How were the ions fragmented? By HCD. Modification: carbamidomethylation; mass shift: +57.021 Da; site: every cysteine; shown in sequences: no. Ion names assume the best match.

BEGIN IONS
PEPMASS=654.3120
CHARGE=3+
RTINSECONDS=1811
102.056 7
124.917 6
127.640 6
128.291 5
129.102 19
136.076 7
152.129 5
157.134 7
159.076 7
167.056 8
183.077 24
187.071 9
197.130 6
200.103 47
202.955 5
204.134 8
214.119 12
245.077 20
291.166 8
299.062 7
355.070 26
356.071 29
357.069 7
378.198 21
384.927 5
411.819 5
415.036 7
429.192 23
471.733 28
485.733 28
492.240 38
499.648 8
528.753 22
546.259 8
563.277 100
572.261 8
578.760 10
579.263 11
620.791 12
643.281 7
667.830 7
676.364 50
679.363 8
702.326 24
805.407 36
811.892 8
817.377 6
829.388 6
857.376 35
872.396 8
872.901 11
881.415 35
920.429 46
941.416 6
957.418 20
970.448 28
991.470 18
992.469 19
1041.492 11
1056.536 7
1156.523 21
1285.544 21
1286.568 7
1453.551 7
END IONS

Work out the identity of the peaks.
mz,ion
204.134,y2
291.166,y3
378.198,y4
492.240,y5
563.277,y6
676.364,y7
805.407,y8
920.429,y9
991.470,y10
817.377,y15^2
881.415,y16^2
200.103,b2
857.376,b7
429.192,b7^2
970.448,b8
485.733,b8^2
1041.492,b9
1156.523,b10
578.760,b10^2
643.281,b11^2
129.102,y1-18
546.259,y6-17
872.901,y16-17^2
183.077,b2-17
159.076,internal AD-28
187.071,internal AD
245.077,internal DE
102.056,imm. E
579.263,b10^2 isotope
992.469,y10 isotope

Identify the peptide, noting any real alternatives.
* AQQERDELADEIANSSGK [99%]

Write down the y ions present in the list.
y2, y3, y4, y5, y6, y7, y8, y9, y10, y15 and y16.